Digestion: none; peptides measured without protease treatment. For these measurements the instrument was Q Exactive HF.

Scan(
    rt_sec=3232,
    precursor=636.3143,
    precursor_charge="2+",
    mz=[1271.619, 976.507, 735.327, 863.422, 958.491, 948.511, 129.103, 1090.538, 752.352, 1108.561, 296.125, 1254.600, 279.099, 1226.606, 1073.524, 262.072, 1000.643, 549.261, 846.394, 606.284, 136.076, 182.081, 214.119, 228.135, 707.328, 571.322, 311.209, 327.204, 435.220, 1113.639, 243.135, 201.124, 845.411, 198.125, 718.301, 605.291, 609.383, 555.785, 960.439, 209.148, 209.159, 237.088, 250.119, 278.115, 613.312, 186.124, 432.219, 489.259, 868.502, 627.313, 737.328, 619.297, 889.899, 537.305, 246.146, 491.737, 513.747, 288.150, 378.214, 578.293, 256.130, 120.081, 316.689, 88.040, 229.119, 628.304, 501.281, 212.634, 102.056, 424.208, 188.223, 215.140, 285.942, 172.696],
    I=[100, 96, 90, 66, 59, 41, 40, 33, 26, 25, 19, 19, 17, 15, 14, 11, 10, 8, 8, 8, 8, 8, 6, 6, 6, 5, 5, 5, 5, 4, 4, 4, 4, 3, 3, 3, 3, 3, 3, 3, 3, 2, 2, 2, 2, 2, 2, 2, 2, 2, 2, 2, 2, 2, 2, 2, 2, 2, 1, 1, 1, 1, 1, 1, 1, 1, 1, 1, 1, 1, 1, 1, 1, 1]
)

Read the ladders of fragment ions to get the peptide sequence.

The precursor is at m/z 636.3143, its charge is 2+, and its neutral mass is 1270.614 Da.

y ladder, read from the C-terminal end, beginning with water plus a proton (19.018):
y1 182.081: +163.063 = Y
y2 296.125: +114.044 = N
y4 537.305: +241.180 = a mass that would fit K + L/I
End of the y ladder to MH+: 734.32 = residues left unassigned

b series read N-terminus first; origin at a proton (1.007):
b2 288.150: +287.143 = a mass that would fit M + R, or T + W
b3 435.220: +147.070 = F
b4 549.261: +114.041 = N
b5 606.284: +57.023 = G
b6 735.327: +129.043 = E
b7 863.422: +128.095 = K
b8 976.507: +113.085 = L/I
Interval from the last b ion to the full peptide (MH+ less H2O): 277.10 = a mass that would fit N + Y

From these steps alone: <287.143>FNGEKLNY. Leu and Ile weigh the same, so both are written L.

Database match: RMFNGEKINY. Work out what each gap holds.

RM accounts for the 287.143 gap (calc. 287.142).
Calculated mass 1270.613 Da; observed 1270.614 Da.

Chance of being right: 0.99
Peaks accounted for: E immonium 102.06 | F immonium 120.08 | Y immonium 136.08 | y1 182.08 | internal IN 228.14 | y2-H2O 278.12 | y2-NH3 279.10 | b2 288.15 | y2 296.13 | b7++ 432.22 | b3 435.22 | y4 537.31 | b4 549.26 | b5 606.28 | parent-H2O++ 627.31 | a6 707.33 | b6-NH3 718.30 | b6 735.33 | b7-H2O 845.41 | b7-NH3 846.39 | b7 863.42 | a8 948.51 | b8-H2O 958.49 | b8 976.51 | b9-NH3 1073.52 | parent 1271.62